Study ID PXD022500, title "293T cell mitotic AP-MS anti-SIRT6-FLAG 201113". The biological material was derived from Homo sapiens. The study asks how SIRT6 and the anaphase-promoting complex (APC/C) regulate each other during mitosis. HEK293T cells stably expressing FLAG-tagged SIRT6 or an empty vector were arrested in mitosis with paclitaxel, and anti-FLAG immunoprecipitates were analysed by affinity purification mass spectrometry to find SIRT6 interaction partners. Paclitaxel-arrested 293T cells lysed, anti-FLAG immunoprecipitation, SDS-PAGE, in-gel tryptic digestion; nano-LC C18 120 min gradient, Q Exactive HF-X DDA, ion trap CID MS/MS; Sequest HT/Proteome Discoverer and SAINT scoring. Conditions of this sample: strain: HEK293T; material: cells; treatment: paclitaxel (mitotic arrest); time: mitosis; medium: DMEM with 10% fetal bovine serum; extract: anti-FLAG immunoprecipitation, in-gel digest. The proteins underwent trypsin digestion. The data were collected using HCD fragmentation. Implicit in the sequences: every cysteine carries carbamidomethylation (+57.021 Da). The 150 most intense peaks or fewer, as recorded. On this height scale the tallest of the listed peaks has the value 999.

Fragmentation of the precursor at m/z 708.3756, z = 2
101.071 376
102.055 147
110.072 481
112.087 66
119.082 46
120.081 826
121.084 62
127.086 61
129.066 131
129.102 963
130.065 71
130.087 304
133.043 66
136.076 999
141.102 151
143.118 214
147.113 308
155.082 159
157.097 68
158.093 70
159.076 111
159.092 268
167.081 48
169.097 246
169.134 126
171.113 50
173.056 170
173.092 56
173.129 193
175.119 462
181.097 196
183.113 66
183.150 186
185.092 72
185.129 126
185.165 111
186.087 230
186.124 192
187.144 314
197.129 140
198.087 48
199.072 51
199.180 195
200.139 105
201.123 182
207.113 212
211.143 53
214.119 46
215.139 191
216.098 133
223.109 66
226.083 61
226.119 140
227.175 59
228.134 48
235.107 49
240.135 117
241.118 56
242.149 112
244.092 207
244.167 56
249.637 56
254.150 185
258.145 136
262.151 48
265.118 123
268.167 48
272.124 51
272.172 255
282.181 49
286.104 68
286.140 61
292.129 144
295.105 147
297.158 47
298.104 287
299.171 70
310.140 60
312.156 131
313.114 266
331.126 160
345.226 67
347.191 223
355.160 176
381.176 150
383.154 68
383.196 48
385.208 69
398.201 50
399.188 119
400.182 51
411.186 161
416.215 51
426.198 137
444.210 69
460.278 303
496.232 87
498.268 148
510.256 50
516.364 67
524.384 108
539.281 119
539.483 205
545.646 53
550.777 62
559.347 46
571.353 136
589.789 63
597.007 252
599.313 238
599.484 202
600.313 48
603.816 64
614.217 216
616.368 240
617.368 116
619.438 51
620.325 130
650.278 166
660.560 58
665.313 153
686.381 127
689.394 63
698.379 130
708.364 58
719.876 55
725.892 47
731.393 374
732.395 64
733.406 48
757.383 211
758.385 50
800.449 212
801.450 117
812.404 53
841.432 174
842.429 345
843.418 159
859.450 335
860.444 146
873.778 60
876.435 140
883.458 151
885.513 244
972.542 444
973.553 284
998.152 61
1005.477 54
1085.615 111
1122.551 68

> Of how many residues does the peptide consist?
14 residues in total.

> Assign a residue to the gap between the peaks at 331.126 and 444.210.
The gap comes to 113.084. The residue that fits is leucine or isoleucine (L/I), residue mass 113.084.

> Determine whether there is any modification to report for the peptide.
No modifications to list.

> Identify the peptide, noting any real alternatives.
GDASLLQDGVLAEK
Certainty: confident

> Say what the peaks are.
129.102 = y1-H2O | 972.542 = y9 | 101.071 = imm. Q | 731.393 = y7 | 842.429 = y8-NH3 | 859.450 = y8 | 147.113 = y1 | 130.087 = y1-NH3 | 460.278 = y4 | 973.553 = y9 13C | 313.114 = b4-H2O | 616.368 = y6 | 347.191 = y3 | 244.092 = b3 | 841.432 = y8-H2O | 173.056 = b2 | 331.126 = b4 | 102.055 = imm. E | 426.198 = b5-H2O | 258.145 = y2-H2O | 216.098 = a3 | 539.281 = b6-H2O | 617.368 = y6 13C | 1085.615 = y10 | 444.210 = b5 | 385.208 = DGVL internal | 732.395 = y7 13C | 226.083 = b3-H2O | 400.182 = QDGV internal | 416.215 = a5 | 272.124 = DGV internal | 559.347 = y5